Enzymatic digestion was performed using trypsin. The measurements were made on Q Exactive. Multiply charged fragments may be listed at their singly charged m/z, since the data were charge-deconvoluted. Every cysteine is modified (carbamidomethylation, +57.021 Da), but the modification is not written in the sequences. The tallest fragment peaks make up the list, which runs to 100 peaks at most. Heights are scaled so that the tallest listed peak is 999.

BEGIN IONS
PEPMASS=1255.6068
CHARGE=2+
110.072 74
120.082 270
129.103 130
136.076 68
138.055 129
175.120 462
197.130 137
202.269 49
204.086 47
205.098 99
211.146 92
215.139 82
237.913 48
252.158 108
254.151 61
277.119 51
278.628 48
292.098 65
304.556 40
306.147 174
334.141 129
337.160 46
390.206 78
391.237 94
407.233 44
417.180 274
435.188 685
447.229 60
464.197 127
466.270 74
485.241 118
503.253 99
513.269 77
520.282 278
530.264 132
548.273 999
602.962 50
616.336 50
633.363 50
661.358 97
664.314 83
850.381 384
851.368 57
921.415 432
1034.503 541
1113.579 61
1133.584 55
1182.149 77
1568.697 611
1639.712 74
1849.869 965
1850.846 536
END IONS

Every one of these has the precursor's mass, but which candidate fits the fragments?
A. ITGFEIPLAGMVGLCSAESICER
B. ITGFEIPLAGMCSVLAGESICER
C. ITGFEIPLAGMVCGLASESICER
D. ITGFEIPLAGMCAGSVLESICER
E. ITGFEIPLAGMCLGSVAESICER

Which one? B, ITGFEIPLAGMCSVLAGESICER.

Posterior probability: 0.99
Matched peaks:
175.120: y1
464.197: y3
664.314: y5
850.381: y7
921.415: y8
1034.503: y9
1133.584: y10
1568.697: y14
1639.712: y15
1849.869: y17
215.139: b2
548.273: b5
661.358: b6
197.130: b2-H2O
254.151: b3-H2O
530.264: b5-H2O
520.282: a5
633.363: a6
205.098: internal GF
211.146: internal IP
277.119: internal FE
306.147: internal TGF
334.141: internal GFE
390.206: internal FEI
435.188: internal TGFE
447.229: internal GFEI
120.082: imm(F)